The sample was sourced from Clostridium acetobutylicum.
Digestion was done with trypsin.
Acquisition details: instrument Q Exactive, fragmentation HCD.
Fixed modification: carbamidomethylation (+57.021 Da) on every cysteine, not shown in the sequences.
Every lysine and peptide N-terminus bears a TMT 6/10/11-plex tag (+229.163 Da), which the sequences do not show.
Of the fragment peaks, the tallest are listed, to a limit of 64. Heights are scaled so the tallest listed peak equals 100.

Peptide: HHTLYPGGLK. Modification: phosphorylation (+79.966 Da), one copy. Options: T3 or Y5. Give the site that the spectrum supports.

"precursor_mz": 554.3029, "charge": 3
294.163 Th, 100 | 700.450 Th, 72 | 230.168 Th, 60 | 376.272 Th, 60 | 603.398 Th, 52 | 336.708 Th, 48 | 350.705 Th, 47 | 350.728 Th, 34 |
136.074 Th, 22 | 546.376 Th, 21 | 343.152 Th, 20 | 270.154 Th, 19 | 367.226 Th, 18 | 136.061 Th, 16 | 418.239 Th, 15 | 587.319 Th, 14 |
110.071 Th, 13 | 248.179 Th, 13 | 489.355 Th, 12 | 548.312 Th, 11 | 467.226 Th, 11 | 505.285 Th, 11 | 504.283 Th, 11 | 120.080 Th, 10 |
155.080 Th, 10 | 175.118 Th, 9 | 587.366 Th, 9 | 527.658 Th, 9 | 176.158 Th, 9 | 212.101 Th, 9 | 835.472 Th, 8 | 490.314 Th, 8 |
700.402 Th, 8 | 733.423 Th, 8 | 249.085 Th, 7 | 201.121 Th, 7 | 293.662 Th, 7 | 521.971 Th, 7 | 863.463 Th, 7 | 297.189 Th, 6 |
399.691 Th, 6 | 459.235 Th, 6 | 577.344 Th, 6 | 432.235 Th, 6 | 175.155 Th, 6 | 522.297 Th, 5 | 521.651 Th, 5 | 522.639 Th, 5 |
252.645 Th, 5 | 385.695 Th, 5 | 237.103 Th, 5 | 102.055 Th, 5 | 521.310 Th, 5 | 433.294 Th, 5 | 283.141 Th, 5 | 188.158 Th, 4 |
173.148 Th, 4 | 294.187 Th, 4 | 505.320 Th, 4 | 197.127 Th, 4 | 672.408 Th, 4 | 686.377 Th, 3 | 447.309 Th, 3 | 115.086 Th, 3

Result: site T3, HHT[Phospho]LYPGGLK. The assignment to T3 agrees with b3²⁺ at 343.152 and b4²⁺ at 399.691, while the assignment to Y5 does not.

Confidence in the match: confident, 99%
Peak annotations: 376.272 (y1 +K) | 489.355 (y2 +L) | 546.376 (y3 +G) | 603.398 (y4 +G) | 700.450 (y5 +P) | 350.728 (y5²⁺) | 367.226 (b1 +H) | 504.283 (b2 +H) | 252.645 (b2²⁺) | 343.152 (b3²⁺ +T[Phospho]) | 399.691 (b4²⁺ +L) | 587.319 (b3-H3PO4) | 294.163 (b3-H3PO4²⁺) | 700.402 (b4-H3PO4) | 350.705 (b4-H3PO4²⁺) | 863.463 (b5-H3PO4) | 432.235 (b5-H3PO4²⁺) | 155.080 (internal-PG) | 212.101 (internal-PGG) | 110.071 (Imm-H) | 136.074 (Imm-Y) | 230.168 (cleaved tag)